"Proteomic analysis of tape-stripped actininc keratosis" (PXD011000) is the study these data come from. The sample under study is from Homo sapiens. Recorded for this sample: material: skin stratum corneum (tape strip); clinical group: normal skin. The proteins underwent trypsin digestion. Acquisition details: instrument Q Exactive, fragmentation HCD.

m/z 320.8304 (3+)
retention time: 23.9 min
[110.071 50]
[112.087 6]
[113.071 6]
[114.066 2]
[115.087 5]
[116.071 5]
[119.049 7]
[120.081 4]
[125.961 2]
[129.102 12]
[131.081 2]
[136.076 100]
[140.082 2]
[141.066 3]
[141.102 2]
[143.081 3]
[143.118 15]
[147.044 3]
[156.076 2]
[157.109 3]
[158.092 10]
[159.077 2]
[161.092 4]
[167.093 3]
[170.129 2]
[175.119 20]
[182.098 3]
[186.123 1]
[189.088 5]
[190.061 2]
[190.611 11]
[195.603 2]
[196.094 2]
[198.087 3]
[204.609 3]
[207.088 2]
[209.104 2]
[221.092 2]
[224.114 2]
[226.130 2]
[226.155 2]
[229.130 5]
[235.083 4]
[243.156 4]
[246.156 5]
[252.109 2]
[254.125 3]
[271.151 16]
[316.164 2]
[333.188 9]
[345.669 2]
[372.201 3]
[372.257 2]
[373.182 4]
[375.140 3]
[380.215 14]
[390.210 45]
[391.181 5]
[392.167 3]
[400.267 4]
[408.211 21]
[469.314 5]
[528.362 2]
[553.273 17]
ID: RNHYGSAR
Chance of being right: 99%
Modifications: none; Elemental formula: C39H61N17O12; Calculated mass: 959.4686 Da; Explained intensity: 73%; Species: Homo sapiens; Order taken from the database: R1-N2
Peak identities:
175.119: y(1)
246.156: y(2)
333.188: y(3)
390.210: y(4)
553.273: y(5)
345.669: y(6) 2+
271.151: b(2)
408.211: b(3)
204.609: b(3) 2+
157.109: y(1)-H2O
158.092: y(1)-NH3
229.130: y(2)-NH3
316.164: y(3)-NH3
372.201: y(4)-H2O
373.182: y(4)-NH3
254.125: b(2)-NH3
391.181: b(3)-NH3
195.603: b(3)-H2O 2+
196.094: b(3)-NH3 2+
243.156: a(2)
380.215: a(3)
131.081: internal SA-CO
141.066: internal SA-H2O
159.077: internal SA
221.092: internal YG
224.114: internal NH-CO
252.109: internal NH
110.071: imm(H)
112.087: imm(R-NH3)
136.076: imm(Y)